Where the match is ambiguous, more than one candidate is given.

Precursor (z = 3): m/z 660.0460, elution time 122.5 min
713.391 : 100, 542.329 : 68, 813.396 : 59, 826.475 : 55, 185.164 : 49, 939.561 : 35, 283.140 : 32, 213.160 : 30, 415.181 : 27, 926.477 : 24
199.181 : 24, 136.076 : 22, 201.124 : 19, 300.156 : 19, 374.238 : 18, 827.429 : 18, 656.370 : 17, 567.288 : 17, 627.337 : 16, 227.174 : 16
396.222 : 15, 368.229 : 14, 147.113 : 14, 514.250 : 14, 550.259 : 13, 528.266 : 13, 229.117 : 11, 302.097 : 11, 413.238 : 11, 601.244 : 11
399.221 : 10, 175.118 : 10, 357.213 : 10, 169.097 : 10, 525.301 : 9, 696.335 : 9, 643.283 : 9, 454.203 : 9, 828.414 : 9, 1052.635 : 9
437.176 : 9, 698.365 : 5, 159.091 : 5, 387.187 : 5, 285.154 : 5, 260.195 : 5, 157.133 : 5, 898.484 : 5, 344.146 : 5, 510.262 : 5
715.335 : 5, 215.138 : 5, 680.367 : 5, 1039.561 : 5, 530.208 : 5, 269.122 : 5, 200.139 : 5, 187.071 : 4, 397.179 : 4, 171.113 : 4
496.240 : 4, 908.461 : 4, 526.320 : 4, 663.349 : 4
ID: VLADDLADIILIGNPANIK [50%] / VLADDIADIILIGNPANIK [50%]
These differ only by I and L, which have the same mass.
Measured neutral mass: 1977.116 Da
Identified fragments (best match): 147.113 y1 | 260.195 y2 | 374.238 y3 | 542.329 y5 | 656.370 y6 | 713.391 y7 | 826.475 y8 | 939.561 y9 | 1052.635 y10 | 213.160 b2 | 399.221 b4 | 514.250 b5 | 627.337 b6 | 698.365 b7 | 813.396 b8 | 926.477 b9 | 1039.561 b10 | 357.213 y3-NH3 | 525.301 y5-NH3 | 496.240 b5-H2O | 680.367 b7-H2O | 908.461 b9-H2O | 185.164 a2 | 898.484 a9 | 169.097 int PA | 171.113 int IG | 187.071 int AD | 199.181 int II-CO | 201.124 int DL-CO | 227.174 int II | 229.117 int DL | 269.122 int GNP | 283.140 int NPA | 285.154 int IGN | 300.156 int LAD | 302.097 int ADD | 344.146 int DDL | 396.222 int PANI | 397.179 int NPAN | 413.238 int LADI | 415.181 int LADD

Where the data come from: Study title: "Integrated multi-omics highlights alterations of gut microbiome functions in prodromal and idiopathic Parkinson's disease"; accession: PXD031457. Conditions of this sample: organism: human gut metagenome; material: feces. Enzyme used for proteolysis: trypsin. The instrument was Q Exactive HF.